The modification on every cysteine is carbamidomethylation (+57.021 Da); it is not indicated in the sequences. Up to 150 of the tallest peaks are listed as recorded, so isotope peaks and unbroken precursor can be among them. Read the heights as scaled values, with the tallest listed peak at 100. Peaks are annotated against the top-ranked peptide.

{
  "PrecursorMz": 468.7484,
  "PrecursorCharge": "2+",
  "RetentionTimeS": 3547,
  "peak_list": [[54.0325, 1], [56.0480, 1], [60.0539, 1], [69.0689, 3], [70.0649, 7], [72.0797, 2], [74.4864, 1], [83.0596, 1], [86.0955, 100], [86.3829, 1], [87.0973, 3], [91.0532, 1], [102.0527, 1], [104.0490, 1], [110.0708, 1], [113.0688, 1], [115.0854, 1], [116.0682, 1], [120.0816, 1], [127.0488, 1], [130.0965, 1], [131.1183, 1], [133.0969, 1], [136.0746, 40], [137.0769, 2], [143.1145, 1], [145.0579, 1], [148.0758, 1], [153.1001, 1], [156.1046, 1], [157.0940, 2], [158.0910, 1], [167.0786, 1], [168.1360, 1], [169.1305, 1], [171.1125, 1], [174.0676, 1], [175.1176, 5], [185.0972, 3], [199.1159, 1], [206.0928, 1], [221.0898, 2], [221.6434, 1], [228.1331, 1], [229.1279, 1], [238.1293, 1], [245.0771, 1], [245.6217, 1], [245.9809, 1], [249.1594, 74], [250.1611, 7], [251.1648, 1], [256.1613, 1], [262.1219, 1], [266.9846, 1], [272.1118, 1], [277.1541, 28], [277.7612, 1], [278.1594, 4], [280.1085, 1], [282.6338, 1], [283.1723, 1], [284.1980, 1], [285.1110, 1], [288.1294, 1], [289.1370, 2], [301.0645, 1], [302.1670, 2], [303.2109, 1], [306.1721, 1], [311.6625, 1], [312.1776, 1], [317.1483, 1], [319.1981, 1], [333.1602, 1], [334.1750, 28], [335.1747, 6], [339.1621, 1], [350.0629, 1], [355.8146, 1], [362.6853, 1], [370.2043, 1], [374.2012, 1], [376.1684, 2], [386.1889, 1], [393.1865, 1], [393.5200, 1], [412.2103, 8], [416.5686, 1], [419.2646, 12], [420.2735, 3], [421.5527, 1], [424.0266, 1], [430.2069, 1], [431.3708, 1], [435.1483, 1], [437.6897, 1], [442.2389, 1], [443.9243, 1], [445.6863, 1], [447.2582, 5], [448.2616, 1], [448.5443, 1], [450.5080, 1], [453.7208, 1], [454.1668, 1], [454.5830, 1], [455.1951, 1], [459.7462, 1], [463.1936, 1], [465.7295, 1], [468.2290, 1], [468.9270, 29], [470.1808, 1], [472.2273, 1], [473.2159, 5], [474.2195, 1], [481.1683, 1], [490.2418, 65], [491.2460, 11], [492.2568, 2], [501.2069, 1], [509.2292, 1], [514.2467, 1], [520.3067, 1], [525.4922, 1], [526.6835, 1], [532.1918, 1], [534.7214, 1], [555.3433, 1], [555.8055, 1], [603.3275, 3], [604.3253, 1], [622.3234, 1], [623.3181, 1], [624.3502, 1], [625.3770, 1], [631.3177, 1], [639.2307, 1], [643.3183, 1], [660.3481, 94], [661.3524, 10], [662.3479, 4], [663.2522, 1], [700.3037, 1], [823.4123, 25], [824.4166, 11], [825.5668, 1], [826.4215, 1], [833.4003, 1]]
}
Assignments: 175.1176 = y1 +R, 393.1865 = y3 +SM, 490.2418 = y4 +P, 245.6217 = y4²⁺, 603.3275 = y5 +L, 302.1670 = y5²⁺, 660.3481 = y6 +G, 823.4123 = y7 +Y, 412.2103 = y7²⁺, 277.1541 = b2 +IY, 334.1750 = b3 +G, 447.2582 = b4 +L, 158.0910 = y1-NH3, 376.1684 = y3-NH3, 472.2273 = y4-H2O, 473.2159 = y4-NH3, 643.3183 = y6-NH3, 249.1594 = a2, 419.2646 = a4, 459.7462 = prec-H2O²⁺, 171.1125 = int GL, 221.0898 = int YG, 70.0649 = P immonium, 86.0955 = L/I immonium, 136.0746 = Y immonium, 87.0973 = L/I immonium iso1, 137.0769 = Y immonium iso1, 250.1611 = a2 iso1, 251.1648 = a2 iso2, 278.1594 = b2 iso1, 335.1747 = b3 iso1, 448.2616 = b4 iso1, 474.2195 = y4-NH3 iso1, 491.2460 = y4 iso1, 604.3253 = y5 iso1, 661.3524 = y6 iso1, 824.4166 = y7 iso1
First choice: IYGLPSMR
Confidence in the match: probable, 90%
Mods: none | Chemical formula: C42H69N11O11S | Theoretical neutral mass: 935.4899 Da | Explained intensity: 83% | Cleavages seen: 6 of 7 | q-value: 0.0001 | From protein: Nitrous-oxide reductase (nosZ, I3R9L6) | Taxon: Haloferax mediterranei | Observed mass: 935.482 Da

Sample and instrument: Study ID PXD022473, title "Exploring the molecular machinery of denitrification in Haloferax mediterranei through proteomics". Sample species: Haloferax mediterranei ATCC 33500. Experimental condition: strain: R-4 (ATCC 33500); material: membrane fraction (detergent micelles); genotype: wild type; treatment: anaerobic with 50 mM nitrate (denitrifying); time: 6 days anaerobic incubation; medium: 20% salt water with 0.5% yeast extract; extract: Triton X-100 solubilised membrane proteins; method: reversed-phase peptide LC, positive ESI QTOF, Auto MS/MS. Proteins were digested with trypsin. Fragmentation technique: CID.